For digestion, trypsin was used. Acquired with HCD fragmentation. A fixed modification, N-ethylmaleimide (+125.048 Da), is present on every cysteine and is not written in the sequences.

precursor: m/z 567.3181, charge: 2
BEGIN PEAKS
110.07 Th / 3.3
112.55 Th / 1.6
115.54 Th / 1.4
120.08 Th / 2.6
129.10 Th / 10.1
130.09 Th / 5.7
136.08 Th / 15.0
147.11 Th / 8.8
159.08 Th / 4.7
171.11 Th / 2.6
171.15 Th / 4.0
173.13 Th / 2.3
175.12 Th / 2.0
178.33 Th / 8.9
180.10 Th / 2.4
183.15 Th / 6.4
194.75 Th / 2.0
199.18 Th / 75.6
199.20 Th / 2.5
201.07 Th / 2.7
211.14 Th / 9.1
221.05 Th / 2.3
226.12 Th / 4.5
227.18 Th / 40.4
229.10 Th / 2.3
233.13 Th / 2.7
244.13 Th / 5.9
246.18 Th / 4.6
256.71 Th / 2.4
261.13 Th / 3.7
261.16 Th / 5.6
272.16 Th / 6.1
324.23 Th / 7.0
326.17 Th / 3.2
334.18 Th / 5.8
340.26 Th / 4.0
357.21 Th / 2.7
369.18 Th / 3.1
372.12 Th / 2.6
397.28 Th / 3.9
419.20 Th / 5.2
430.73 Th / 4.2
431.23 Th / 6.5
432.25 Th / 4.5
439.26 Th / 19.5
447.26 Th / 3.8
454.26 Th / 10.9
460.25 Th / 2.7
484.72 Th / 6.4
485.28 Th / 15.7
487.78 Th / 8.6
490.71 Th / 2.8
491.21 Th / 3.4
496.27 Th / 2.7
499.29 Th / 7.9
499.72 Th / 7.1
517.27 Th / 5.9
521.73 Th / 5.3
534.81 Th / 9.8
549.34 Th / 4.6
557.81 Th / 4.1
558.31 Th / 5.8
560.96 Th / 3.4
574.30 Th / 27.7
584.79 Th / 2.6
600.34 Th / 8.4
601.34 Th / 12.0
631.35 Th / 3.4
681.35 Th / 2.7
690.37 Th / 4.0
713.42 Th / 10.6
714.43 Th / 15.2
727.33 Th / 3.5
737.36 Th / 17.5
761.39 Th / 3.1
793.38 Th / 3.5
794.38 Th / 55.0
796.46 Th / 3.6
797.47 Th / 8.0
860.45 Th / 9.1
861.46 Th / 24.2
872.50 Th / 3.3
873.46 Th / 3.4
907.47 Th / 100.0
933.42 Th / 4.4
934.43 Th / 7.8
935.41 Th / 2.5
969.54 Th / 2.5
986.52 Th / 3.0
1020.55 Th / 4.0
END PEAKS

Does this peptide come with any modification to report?
No.

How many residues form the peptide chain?
11 amino acid residues.

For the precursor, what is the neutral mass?
1132.622 Da, the result of (m/z minus 1.00728) times 2.

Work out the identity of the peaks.
147.11 is y1+ +K | 261.16 is y2+ +N | 460.25 is y4+ +AQ | 517.27 is y5+ +G | 574.30 is y6+ +G | 737.36 is y7+ +Y | 369.18 is y7++ | 794.38 is y8+ +G | 907.47 is y9+ +L | 1020.55 is y10+ +I | 227.18 is b2+ +LI | 340.26 is b3+ +L | 397.28 is b4+ +G | 129.10 is y1-H2O+ | 130.09 is y1-NH3+ | 244.13 is y2-NH3+ | 199.18 is a2+ | 171.11 is int LG | 334.18 is int LGY | 447.26 is int ILGY | 136.08 is immonium Y

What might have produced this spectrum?
LILGYGGAQNK (confidence 0.99)

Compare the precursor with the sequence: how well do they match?
m/z (calc) = 567.3193; error = -2.1 ppm.

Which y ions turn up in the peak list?
y1, y2, y4, y5, y6, y7, y8, y9 and y10.

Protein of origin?
BY PROTMAP: gi|342321352|gb|EGU13286.1| Enoyl-CoA hydratase/carnithine racemase [Rhodotorula glutinis ATCC 204091] (FGENESH: predicted gene_9.215, A0A0K3CJ86, Rhodotorula toruloides), residues 329 to 339 (shared; other genes: 2).

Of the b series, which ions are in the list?
b2, b3 and b4.